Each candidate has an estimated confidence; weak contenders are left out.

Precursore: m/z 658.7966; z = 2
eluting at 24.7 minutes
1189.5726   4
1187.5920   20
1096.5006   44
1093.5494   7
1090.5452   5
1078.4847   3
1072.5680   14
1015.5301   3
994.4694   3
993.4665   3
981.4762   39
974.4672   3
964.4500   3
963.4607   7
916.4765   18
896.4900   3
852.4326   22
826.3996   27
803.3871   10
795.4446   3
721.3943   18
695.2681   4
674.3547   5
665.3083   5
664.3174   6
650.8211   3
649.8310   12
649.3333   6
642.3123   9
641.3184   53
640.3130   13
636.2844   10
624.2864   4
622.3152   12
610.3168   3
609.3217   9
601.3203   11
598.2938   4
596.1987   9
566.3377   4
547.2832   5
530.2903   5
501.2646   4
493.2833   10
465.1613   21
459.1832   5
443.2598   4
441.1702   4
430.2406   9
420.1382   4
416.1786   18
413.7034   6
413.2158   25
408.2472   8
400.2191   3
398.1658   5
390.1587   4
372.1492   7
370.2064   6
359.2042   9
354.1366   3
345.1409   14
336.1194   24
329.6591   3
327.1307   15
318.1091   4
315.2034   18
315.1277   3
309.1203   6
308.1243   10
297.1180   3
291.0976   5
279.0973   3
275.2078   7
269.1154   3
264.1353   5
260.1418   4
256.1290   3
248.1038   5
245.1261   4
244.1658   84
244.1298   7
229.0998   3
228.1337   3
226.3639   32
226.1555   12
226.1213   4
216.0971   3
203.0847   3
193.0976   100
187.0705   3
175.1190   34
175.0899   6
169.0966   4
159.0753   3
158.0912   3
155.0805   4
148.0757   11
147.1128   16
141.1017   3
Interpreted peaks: y1 +K = 147.1128, y2 +K = 275.2078, y4 +SM = 493.2833, y6 +VE = 721.3943, y7 +M = 852.4326, y8 +E = 981.4762, y9 +D = 1096.5006, b2 +(+57.02)-YD = 336.1194, b3 +E = 465.1613, b4 +M = 596.1987, b5 +V = 695.2681, y8-H2O = 963.4607, y8-NH3 = 964.4500, y9-H2O = 1078.4847, b2-H2O = 318.1091, a1 = 193.0976, a2 = 308.1243
Putative peptide: (+57.02)-YDEMVESMKK, fair

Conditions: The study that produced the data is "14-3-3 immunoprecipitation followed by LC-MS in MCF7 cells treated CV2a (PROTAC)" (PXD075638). The sample is from Homo sapiens. Sample conditions: strain: MCF7; material: cells; extract: pan-14-3-3 immunoprecipitation. Proteolysis was carried out with trypsin. Spectra were acquired by HCD fragmentation; the instrument was Orbitrap Exploris 480.